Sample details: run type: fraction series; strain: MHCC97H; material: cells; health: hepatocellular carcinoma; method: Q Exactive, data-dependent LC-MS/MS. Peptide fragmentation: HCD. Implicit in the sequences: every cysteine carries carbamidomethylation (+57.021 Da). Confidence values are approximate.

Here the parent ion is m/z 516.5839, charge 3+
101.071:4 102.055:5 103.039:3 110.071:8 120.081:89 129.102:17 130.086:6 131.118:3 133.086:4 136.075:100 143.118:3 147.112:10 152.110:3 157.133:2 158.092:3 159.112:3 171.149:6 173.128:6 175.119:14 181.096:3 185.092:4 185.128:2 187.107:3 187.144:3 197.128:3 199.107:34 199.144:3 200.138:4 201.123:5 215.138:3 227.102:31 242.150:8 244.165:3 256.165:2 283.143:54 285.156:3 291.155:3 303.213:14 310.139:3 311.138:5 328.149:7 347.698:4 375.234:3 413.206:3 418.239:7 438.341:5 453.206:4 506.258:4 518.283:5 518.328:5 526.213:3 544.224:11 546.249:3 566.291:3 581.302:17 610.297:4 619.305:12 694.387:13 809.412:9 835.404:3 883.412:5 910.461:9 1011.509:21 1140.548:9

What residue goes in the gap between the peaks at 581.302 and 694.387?
The residue mass of leucine or isoleucine (L/I) is 113.084, which matches the gap of 113.085.

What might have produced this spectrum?
1. FYPETTDIYDRK (confidence 99%)

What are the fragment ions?
E immonium 102.055
F immonium 120.081
y1-H2O 129.102
y1-NH3 130.086
Y immonium 136.075
y1 147.112
y2++ 152.110
internal-PE-CO 199.107
internal-PE 227.102
a2 283.143
y4++ 291.155
y2 303.213
internal-PET-H2O 310.139
b2 311.138
internal-PET 328.149
y5++ 347.698
y10+++ 413.206
y3 418.239
y8++ 506.258
internal-PETTD 544.224
y4 581.302
y10-H2O++ 610.297
y10++ 619.305
y5 694.387
y6 809.412
y7 910.461
y8 1011.509
y9 1140.548